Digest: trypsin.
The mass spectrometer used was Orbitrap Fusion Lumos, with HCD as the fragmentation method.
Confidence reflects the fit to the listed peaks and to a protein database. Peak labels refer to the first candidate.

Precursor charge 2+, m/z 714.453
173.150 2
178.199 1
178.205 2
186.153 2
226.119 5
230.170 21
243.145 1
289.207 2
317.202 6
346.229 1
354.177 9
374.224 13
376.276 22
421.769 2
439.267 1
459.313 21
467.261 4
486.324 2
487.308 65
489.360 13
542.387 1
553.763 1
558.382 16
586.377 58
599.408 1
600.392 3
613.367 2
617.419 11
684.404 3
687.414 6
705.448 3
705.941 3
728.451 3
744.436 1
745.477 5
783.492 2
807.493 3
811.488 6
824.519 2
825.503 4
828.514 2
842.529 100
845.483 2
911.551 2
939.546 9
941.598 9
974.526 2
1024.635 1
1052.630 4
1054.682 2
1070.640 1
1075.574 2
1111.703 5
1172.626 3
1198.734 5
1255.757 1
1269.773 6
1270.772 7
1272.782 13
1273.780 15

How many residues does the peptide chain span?
9 residues in total.

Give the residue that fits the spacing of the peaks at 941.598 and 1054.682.
The gap amounts to 113.084; the matching residue is leucine or isoleucine (L/I) at residue mass 113.084.

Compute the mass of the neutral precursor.
Take the m/z, subtract 1.00728, multiply what remains by 2, and you get 1426.891 Da.

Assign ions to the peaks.
  226.12 internal-PQ
  230.17 tag ion
  289.21 a1
  317.20 b1
  346.23 a2
  354.18 internal-PQQ
  374.22 b2
  376.28 y1
  421.77 y5++
  459.31 a3
  467.26 internal-PQQI
  487.31 b3
  489.36 y2
  558.38 a4
  586.38 b4
  599.41 y3-H2O
  600.39 y3-NH3
  617.42 y3
  705.45 p-H2O++
  705.94 p-NH3++
  728.45 y4-NH3
  745.48 y4
  783.49 a6
  811.49 b6
  825.50 y5-NH3
  842.53 y5
  911.55 a7
  939.55 b7
  941.60 y6
  1024.64 a8
  1052.63 b8
  1054.68 y7
  1111.70 y8

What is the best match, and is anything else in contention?
[TMT6plex]-SGLVPQQIK[TMT6plex], almost certain

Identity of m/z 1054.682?
m/z 1054.682 is labelled y7, which refers to the last 7 residues (LVPQQIK), charge 1+.

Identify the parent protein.
Vigilin (Hdlbp, Q8VDJ3), residues 17 to 25.

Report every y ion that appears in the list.
y1, y2, y3, y4, y5, y6, y7 and y8.

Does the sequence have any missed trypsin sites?
Count: 0.